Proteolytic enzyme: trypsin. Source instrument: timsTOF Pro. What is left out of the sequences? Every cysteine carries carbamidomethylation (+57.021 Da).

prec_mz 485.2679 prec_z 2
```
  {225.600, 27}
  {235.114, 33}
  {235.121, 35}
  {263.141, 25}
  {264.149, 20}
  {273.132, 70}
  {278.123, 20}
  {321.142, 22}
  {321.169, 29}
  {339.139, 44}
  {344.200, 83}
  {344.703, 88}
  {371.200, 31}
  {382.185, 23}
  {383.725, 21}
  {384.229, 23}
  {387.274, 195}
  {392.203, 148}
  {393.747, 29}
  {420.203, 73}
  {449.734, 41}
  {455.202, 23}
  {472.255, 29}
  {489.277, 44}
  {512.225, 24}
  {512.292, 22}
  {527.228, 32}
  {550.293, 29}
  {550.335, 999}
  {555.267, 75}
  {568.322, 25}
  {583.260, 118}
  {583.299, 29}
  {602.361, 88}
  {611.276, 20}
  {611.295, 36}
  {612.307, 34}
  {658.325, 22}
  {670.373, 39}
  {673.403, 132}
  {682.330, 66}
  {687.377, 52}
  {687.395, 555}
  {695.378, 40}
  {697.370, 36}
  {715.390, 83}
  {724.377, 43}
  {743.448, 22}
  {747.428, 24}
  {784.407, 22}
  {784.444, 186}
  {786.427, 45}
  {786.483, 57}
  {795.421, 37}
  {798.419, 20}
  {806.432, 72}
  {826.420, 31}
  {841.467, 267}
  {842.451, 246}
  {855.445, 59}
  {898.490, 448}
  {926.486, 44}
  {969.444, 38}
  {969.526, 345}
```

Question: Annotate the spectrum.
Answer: 235.121 [internal-PH]; 263.141 [internal-YV]; 344.200 [y5^2]; 387.274 [y3]; 392.203 [a5]; 420.203 [b5]; 455.202 [internal-GPHY]; 550.335 [y4]; 555.267 [a6]; 583.260 [b6]; 670.373 [y5-17]; 682.330 [b7]; 687.395 [y5]; 784.444 [y6]; 795.421 [b8]; 841.467 [y7]; 898.490 [y8]; 969.526 [parent]

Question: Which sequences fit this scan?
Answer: AGGPHYVLR (almost certain, 99%)

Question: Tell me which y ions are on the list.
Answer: y3, y4, y5, y6, y7 and y8.

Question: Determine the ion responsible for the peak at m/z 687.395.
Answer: You are looking at y5 at m/z 687.395, which corresponds to the last 5 residues (HYVLR), charge 1+.